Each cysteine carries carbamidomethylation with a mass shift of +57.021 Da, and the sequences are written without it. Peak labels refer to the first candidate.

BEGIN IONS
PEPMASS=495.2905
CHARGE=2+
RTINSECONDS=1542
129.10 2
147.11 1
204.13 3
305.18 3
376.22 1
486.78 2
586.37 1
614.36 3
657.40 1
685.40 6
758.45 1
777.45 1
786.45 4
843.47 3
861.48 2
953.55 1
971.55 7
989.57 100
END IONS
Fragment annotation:
147.11: y1
204.13: y2
305.18: y3
376.22: y4
614.36: b6
685.40: b7
786.45: b8
843.47: b9
129.10: y1-H2O
586.37: a6
657.40: a7
758.45: a8
486.78: p-NH3++
989.57: p
Top hit: RLGSTVATGK
Match probability: 90%
PTMs: none | Formula: C41H76N14O14 | Monoisotopic mass: 988.5665 Da | Error: -0.1 ppm | Matched intensity: 92% | Cleavages seen: 4 of 9 | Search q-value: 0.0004 | Source protein: U3 small nucleolar RNA-associated protein 4 homolog (UTP4, Q969X6) | Species: Homo sapiens | Residues whose order the peaks leave open: R1-V6

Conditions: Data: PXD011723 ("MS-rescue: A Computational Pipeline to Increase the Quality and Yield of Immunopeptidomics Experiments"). The origin of the sample is Homo sapiens. Experimental condition: strain: Jurkat; material: cells; health: T-cell acute lymphoblastic leukemia; treatment: lysis with sodium deoxycholate; dose: 0.25% (w/v); extract: HLA class I immunoprecipitation (W6/32); fraction: pooled even fractions. No enzymatic digestion preceded the measurement of these peptides. Measurements were performed with Orbitrap Fusion Lumos as the instrument.